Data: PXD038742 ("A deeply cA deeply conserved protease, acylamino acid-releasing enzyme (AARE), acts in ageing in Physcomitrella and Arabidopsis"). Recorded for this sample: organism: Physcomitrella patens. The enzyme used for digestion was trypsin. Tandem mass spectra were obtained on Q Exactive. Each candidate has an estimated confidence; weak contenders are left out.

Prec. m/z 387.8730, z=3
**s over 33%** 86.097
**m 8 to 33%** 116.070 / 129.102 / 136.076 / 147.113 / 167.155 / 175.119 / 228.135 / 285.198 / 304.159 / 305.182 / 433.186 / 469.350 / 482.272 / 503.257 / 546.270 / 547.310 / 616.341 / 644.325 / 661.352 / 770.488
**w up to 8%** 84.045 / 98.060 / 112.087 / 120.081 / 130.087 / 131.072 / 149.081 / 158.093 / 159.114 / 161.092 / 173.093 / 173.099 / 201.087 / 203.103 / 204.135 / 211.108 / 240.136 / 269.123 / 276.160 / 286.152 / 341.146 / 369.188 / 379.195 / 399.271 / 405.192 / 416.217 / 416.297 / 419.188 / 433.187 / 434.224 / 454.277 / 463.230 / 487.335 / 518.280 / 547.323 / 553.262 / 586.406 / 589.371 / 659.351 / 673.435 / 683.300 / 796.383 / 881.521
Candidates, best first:
#1 RM(+15.99)ELLAQER 50%
#2 RM(+15.99)EILAQER 50%
I/L variants: identical fragment masses.
Interpreted peaks, taking the likeliest candidate:
175.119 → y(1)
304.159 → y(2)
503.257 → y(4)
616.341 → y(5)
433.186 → b(3)
546.270 → b(4)
659.351 → b(5)
158.093 → y(1)-NH3
286.152 → y(2)-H2O
369.188 → b(3)-CH4SO
482.272 → b(4)-CH4SO
405.192 → a(3)
84.045 → E-H2O immonium
86.097 → L/I immonium
112.087 → R-NH3 immonium